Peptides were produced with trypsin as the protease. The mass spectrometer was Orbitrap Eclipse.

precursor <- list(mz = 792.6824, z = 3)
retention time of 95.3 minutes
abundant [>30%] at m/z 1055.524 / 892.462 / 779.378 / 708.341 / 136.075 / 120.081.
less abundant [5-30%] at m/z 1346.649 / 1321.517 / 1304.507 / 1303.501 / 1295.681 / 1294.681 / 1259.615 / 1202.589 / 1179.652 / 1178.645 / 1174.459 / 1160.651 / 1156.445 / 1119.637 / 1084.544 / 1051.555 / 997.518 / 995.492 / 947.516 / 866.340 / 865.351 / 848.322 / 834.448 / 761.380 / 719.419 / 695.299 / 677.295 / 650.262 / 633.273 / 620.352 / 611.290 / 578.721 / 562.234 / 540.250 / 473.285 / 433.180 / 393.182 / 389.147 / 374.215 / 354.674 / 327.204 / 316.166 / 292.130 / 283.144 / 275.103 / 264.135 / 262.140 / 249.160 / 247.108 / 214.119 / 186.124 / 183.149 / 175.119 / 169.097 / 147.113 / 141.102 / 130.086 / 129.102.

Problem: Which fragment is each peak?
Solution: 147.113 y1 +K, 262.140 y2 +D, 393.182 y3 +M, 540.250 y4 +F, 611.290 y5 +A, 708.341 y6 +P, 354.674 y6++, 779.378 y7 +A, 892.462 y8 +I, 1055.524 y9 +Y, 1202.589 y10 +F, 1259.615 y11 +G, 1346.649 y12 +S, 292.130 b2 +QY, 1174.459 b10, 1321.517 b11 +F, 129.102 y1-H2O, 130.086 y1-NH3, 275.103 b2-NH3, 389.147 b3-NH3, 650.262 b5-H2O, 865.351 b7-H2O, 866.340 b7-NH3, 1156.445 b10-H2O, 1303.501 b11-H2O, 264.135 a2, 141.102 int(AP-CO), 169.097 int(AP), 316.166 int(PAF), 562.234 int(PAFMD), 120.081 Imm-F, 136.075 Imm-Y, 1304.507 b11-H2O 13C

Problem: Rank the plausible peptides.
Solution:
- QYNFDNTM[Oxidation]SGFYIAPAFMDK [0.99]
Probable second peptide in the scan: NVIVTLTHAASAPPDGPSGSPLSYDVFVAQR (4+, m/z 792.41): 175.119 y1, 214.119 b2, 327.204 b3, 374.215 y3, 473.285 y4, 620.352 y5, 719.419 y6, 834.448 y7, 997.518 y8, 1084.544 y9, 1294.681 y11